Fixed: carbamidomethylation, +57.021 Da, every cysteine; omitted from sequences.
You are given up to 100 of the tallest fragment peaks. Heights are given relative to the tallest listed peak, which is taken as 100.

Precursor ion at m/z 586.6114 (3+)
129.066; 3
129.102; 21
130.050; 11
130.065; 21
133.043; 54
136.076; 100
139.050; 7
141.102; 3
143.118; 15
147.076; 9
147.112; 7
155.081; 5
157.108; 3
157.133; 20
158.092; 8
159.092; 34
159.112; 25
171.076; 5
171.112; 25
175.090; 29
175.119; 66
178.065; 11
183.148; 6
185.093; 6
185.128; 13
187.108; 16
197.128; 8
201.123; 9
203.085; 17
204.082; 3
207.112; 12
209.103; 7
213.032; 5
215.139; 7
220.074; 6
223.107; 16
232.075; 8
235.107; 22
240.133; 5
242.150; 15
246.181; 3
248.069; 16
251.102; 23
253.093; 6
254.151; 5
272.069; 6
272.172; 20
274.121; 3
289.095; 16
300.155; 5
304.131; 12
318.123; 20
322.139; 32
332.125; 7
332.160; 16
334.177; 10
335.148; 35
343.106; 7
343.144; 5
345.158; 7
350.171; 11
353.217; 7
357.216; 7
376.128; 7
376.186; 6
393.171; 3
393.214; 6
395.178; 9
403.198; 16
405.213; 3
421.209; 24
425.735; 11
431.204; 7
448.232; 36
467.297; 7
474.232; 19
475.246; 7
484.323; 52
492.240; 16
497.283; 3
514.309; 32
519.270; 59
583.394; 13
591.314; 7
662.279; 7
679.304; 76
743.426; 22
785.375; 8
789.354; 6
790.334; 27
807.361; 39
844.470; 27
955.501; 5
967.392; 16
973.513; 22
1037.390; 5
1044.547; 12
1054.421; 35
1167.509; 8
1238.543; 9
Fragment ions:
175.119: y1
335.148: y2
448.232: y3
519.270: y4
679.304: y5
807.361: y6
967.392: y7
1054.421: y8
1167.509: y9
1238.543: y10
187.108: b2
350.171: b3
421.209: b4
591.314: b6
157.108: y1-H2O
158.092: y1-NH3
318.123: y2-NH3
431.204: y3-NH3
662.279: y5-NH3
790.334: y6-NH3
1037.390: y8-NH3
332.160: b3-H2O
403.198: b4-H2O
159.112: a2
393.214: a4
143.118: internal-AV-CO
157.133: internal-AL-CO
171.112: internal-AV
185.128: internal-AL
201.123: internal-LS
204.082: internal-CA-CO
207.112: internal-YA-CO
220.074: internal-SC-CO
223.107: internal-SY-CO
232.075: internal-CA
235.107: internal-YA
242.150: internal-AVA
248.069: internal-SC
251.102: internal-SY
274.121: internal-LC
289.095: internal-CQ
304.131: internal-SYA-H2O
322.139: internal-SYA
334.177: internal-YAV
345.158: internal-CAL
376.128: internal-SCQ
405.213: internal-YAVA
133.043: imm(C(cam))
136.076: imm(Y)
Peptide candidates: {"VSYAVALSCQCALCR": "almost certain"}
Chemical formula: C72H120N22O23S3 | Precursor error: +3.7 ppm | Matched intensity: 64% | Cleavages seen: 13 of 14 | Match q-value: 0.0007 | Neutral mass: 1756.812 Da | Peptide ends: one end was not made by the enzyme

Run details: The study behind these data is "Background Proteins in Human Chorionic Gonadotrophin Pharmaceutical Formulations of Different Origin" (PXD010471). Sample: Homo sapiens. The study surveys proteins other than human chorionic gonadotrophin in commercial hCG pharmaceutical formulations. Several batches of urine-derived products and one recombinant product were digested and analysed by shotgun proteomics to identify contaminating urinary proteins. Digested with trypsin. Run on Q Exactive, fragmented with HCD.